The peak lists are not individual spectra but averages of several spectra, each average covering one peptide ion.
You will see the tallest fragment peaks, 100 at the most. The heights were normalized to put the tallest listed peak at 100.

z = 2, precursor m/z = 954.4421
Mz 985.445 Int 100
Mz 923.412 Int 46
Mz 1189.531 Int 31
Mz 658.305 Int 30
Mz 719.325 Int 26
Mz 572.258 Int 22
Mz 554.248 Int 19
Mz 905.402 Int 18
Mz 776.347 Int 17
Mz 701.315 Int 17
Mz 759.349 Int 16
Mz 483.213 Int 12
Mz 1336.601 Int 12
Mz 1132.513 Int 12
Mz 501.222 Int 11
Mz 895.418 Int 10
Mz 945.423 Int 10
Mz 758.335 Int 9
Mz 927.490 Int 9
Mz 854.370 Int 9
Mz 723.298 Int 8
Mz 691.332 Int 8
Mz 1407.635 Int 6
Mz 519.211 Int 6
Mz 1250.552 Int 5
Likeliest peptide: SIDGGAAFGFPETPDEAAR
Confidence: 0.90
Mods: none
Explained intensity: 95%
Bond coverage: 8 of 18
Labelled peaks: 658.31: y6; 759.35: y7 +T; 985.45: y9 +PE; 1132.51: y10 +F; 1189.53: y11 +G; 1336.60: y12 +F; 1407.64: y13 +A; 854.37: y17^2+; 501.22: b6; 572.26: b7 +A; 719.33: b8 +F; 776.35: b9 +G; 923.41: b10 +F; 1250.55: b13 +PET; 483.21: b6-18; 554.25: b7-18; 701.32: b8-18; 758.34: b9-18; 905.40: b10-18; 691.33: a8; 895.42: a10; 945.42: precursor-18^2+

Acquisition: The sample material stems from Zea mays. For these spectra the fragmentation method was CID.